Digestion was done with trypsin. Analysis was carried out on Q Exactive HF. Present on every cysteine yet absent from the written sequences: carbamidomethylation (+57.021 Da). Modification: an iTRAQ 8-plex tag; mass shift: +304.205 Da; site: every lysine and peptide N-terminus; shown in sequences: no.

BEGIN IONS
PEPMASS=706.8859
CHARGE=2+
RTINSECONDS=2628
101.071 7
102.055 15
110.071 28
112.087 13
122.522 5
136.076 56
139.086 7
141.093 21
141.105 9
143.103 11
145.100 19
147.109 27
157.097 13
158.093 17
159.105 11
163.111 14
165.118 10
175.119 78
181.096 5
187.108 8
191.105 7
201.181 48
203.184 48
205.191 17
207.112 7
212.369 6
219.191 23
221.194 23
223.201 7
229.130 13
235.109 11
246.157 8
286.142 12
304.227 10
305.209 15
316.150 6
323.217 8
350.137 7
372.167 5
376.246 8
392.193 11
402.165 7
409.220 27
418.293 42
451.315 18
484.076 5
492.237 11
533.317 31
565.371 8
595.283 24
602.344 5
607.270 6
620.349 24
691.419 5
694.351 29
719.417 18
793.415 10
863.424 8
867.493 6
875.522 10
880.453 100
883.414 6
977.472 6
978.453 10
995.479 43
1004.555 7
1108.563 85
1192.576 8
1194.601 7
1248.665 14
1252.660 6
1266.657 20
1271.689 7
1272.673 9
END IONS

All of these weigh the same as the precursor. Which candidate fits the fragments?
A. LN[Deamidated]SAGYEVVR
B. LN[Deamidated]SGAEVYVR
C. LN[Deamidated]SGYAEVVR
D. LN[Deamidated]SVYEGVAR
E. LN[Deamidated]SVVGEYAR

E fits best. Match counts for b and y ions: 7 for A, 7 for B, 7 for C, 10 for D and 14 for E.

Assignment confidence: high
Peak identities: 880.453 y(8) | 175.119 y(1) | 136.076 immonium Y | 995.479 y(9) | 418.293 b(1) | 533.317 b(2) | 694.351 y(6) | 409.220 y(3) | 620.349 b(3) | 595.283 y(5) | 719.417 b(4) | 158.093 y(1)-NH3 | 102.055 immonium E | 112.087 immonium R-NH3 | 229.130 y(2)-NH3 | 157.097 internal VG | 286.142 internal VGE | 392.193 y(3)-NH3 | 235.109 internal YA | 875.522 b(6) | 793.415 y(7) | 978.453 y(9)-NH3 | 246.157 y(2) | 187.108 internal SV | 863.424 y(8)-NH3 | 207.112 internal YA-CO | 1004.555 b(7) | 350.137 internal GEY | 977.472 y(9)-H2O | 602.344 b(3)-H2O